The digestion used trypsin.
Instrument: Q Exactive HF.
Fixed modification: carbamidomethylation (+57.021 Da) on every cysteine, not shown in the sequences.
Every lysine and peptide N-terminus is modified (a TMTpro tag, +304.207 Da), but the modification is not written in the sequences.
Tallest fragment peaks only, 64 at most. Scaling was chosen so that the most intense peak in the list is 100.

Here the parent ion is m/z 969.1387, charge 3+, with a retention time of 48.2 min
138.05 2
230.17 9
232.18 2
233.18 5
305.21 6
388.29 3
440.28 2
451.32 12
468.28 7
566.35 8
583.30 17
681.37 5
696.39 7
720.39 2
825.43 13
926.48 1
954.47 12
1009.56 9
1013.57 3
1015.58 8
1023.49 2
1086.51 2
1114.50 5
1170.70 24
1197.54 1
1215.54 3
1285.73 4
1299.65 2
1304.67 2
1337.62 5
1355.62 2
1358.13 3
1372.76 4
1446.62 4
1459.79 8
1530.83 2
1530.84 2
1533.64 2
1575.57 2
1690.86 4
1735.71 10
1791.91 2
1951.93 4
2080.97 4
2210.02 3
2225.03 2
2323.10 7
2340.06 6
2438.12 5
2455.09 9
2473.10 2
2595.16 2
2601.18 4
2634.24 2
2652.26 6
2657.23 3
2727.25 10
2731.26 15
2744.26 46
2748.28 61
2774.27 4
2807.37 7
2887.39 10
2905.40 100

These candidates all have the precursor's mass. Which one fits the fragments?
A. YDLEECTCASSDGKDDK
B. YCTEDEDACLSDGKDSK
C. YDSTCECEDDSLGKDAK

Answer: A
Per candidate, the matched b and y ions number 28 for A, 4 for B and 6 for C.

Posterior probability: 99%
What each peak is: precursor 2905.40, y5 1170.70, b2 583.30, b4 825.43, y1 451.32, b5 954.47, b12 1735.71, b16 2455.09, y2 566.35, y8 1459.79, b3 696.39, y15 2323.10, b1 468.28, b15 2340.06, tag ion 305.21, y3 681.37, b6 1114.50, y16 2438.12, y13 2080.97, y7 1372.76, y6 1285.73, b9 1446.62, y10 1690.86, y12 1951.93, y14 2210.02, b7 1215.54, a1 440.28, y9 1530.83, y11 1791.91, b10 1533.64, b14 2225.03, a6 1086.51, int DGKD 720.39, a5 926.48, b7-H2O 1197.54